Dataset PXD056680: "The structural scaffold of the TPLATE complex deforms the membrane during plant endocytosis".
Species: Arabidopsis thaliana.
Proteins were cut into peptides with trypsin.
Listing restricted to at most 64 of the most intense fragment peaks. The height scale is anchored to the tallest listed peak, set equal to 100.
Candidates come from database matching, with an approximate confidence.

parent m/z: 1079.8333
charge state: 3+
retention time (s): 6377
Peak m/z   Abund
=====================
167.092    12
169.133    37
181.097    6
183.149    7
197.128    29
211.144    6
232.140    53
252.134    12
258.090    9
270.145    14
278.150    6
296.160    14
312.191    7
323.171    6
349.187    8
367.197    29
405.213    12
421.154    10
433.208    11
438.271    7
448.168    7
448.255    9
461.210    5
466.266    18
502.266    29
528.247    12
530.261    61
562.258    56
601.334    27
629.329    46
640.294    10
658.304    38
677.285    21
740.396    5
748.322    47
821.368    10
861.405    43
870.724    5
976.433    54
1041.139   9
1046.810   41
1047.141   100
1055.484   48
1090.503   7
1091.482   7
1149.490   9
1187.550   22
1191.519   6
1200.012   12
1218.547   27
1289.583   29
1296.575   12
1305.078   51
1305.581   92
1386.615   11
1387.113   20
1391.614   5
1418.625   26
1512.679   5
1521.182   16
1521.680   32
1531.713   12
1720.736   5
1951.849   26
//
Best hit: VPPTAYPLTGSSDPC(cam)YIEAYH(cam)LADTNDGR
P(correct): 90%
Next best: nothing close
Modifications: carbamidomethylation on C15 and carbamidomethylation on H21
Calculated mass: 3236.4721 Da
Precursor mass error: +1.9 ppm
Intensity explained: 85%
Cleavages seen: 18 of 28
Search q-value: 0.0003
Order not fixed by the main ion series: P3-A5, P7-L8, G10-D13, P14-Y16, N26-D27, G28-R29
Marked peaks: 1047.14 is y(28)+++ isotope; 1305.58 is y(23)++ isotope; 530.26 is internal PPTAY; 562.26 is y(5); 976.43 is y(16)++; 232.14 is y(2); 1305.08 is y(23)++; 1055.48 is y(9); 748.32 is y(7); 629.33 is b(6); 861.41 is y(8); 1046.81 is y(28)+++; 169.13 is a(2); 1521.68 is y(27)++ isotope; 367.20 is internal PPTA; 197.13 is b(2); 1289.58 is y(11); 601.33 is a(6); 1218.55 is y(10); 1951.85 is y(16); 1418.63 is y(12); 677.29 is y(6); 1387.11 is y(24)++ isotope; 466.27 is b(5); 1521.18 is y(27)++; 270.15 is internal PTA; 296.16 is internal PPT; 252.13 is internal PTA-H2O; 1531.71 is y(13); 1200.01 is y(21)++; 528.25 is y(9)++; 1296.58 is y(23)-NH3++; 433.21 is internal PTAY; 1386.62 is y(24)++; 421.15 is internal PC(cam)Y; 1149.49 is y(20)++; 258.09 is internal PC(cam); 448.26 is b(5)-H2O; 312.19 is internal PLT; 183.15 is internal PL-CO; 438.27 is a(5); 211.14 is internal PL; 278.15 is internal PPT-H2O; 461.21 is y(4); 1512.68 is y(27)-NH3++